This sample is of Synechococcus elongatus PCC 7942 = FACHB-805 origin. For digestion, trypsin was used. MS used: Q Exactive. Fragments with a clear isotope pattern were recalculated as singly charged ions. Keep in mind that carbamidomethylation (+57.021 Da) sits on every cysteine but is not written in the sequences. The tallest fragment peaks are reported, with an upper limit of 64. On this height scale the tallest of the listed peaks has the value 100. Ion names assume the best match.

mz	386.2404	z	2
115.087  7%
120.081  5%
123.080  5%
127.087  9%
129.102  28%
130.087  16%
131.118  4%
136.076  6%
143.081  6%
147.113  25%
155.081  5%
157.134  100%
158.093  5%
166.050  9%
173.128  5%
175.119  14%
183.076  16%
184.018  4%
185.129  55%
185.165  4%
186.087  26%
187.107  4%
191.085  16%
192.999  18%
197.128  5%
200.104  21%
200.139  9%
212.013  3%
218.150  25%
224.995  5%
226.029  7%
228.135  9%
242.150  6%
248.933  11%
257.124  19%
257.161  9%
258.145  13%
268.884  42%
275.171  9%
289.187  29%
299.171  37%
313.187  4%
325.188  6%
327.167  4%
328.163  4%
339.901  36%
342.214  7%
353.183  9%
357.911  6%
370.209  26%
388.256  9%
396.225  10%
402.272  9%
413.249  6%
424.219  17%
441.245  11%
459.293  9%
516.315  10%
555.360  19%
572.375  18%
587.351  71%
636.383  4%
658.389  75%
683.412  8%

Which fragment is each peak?
a2 157.134; y7 658.389; y6 587.351; b2 185.129; int ANL 299.171; y3 289.187; y1-H2O 129.102; b4 370.209; int AN 186.087; y2 218.150; y1 147.113; int AAN 257.124; y1-NH3 130.087; y5 516.315; int NL 228.135; y2-H2O 200.139; y4 402.272; b4-NH3 353.183; a4 342.214; int AA-CO 115.087; int AA 143.081; int AN-CO 158.093

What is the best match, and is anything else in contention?
LAANLAAK
Posterior probability: 99%

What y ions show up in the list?
y1, y2, y3, y4, y5, y6 and y7.

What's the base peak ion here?
Ion a2 is the peak at m/z 157.134: the first 2 residues (LA), charge 1+, minus CO.

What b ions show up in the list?
b2 and b4.